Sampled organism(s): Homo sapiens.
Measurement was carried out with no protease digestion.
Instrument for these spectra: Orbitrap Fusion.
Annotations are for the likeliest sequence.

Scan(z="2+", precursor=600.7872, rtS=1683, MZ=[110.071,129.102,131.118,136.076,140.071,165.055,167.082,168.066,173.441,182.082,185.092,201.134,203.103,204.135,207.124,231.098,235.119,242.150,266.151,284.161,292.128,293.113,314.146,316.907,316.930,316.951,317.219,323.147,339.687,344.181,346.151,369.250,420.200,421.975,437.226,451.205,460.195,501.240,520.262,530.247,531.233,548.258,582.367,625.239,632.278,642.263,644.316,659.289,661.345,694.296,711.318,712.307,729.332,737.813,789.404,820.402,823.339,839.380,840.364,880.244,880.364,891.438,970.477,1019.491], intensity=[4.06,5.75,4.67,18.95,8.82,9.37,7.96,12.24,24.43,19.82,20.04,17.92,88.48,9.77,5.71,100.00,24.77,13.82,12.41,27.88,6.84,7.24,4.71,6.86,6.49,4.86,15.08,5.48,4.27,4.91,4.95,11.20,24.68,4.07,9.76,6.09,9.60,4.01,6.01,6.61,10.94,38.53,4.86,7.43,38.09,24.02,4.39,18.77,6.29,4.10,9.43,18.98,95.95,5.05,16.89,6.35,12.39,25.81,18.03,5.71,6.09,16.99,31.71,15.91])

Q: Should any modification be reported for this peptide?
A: No modification to report.

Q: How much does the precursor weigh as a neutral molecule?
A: 1199.560 Da, from (m/z − 1.00728) × 2.

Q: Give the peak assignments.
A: y1 +Y (182.082); y6 (632.278); y7 +P (729.332); y9 +IQ (970.477); b2 +TE (231.098); b3 +I (344.181); b8 (820.402); b9 +A (891.438); b10 +Q (1019.491); y2-18 (292.128); y2-17 (293.113); y7-17 (712.307); y8-17 (840.364); b10-18^2 (501.240); a2 (203.103); internal-PH-28 (207.124); internal-PH (235.119); internal-IQ (242.150); internal-GGAQ (314.146); internal-HGGA (323.147); internal-QPHG (420.200); internal-PHGGAQ (548.258); immonium H (110.071); immonium Y (136.076)

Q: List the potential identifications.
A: TEIQPHGGAQY (99%)

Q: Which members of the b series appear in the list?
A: b2, b3, b8, b9 and b10.

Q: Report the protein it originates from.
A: Pentraxin-related protein PTX3 (PTX3, P26022), residues 369 to 379.

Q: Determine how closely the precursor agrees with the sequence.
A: Theoretical m/z 600.7858; mass error +2.3 ppm.